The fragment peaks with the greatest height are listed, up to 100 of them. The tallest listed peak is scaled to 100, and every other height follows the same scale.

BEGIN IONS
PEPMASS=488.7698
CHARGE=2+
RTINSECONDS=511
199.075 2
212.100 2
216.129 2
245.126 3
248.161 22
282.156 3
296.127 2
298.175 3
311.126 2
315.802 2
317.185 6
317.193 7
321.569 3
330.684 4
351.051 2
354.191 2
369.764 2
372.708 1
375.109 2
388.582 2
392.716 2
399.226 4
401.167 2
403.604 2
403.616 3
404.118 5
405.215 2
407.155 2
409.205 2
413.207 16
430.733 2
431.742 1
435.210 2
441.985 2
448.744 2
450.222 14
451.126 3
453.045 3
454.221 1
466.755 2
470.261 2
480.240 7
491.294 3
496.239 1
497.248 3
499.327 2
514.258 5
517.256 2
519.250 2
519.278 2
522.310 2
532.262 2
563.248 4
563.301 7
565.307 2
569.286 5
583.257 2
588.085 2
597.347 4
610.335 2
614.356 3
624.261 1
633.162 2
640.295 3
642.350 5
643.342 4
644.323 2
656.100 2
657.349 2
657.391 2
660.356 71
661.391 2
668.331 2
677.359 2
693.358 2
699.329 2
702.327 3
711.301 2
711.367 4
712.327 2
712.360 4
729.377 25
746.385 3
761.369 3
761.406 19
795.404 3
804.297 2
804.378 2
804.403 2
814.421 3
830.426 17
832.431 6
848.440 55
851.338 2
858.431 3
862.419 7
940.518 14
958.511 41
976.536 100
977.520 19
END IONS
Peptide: KSTPLSDTK (confidence 99%)
Chemical formula: C41H73N11O16
Calculated mass: 975.5237 Da
Backbone bonds with an ion: 8 of 8
Observed mass: 975.525 Da
Residues whose order the peaks leave open: none
Peak annotations:
mz,ion
248.16,y2 +TK
450.22,y4 +SD
563.30,y5 +L
282.16,y5 2+
660.36,y6 +P
330.68,y6 2+
761.41,y7 +T
848.44,y8 +S
317.19,b3 +KST
614.36,b6 +PLS
729.38,b7 +D
830.43,b8 +T
642.35,y6-H2O
643.34,y6-NH3
711.37,b7-H2O
712.36,b7-NH3
976.54,prec
298.18,internal-PLS
399.23,internal-STPL
413.21,internal-PLSD

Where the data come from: Derived from Mus musculus. Mouse embryonic cortex was used for RIME (endogenous immunoprecipitation and mass spectrometry) to identify interaction partners of the transcription factor Emx2. The design likely compares wild-type samples against control immunoprecipitation. Proteins were subjected to digestion with trypsin. MS/MS acquired on timsTOF Pro.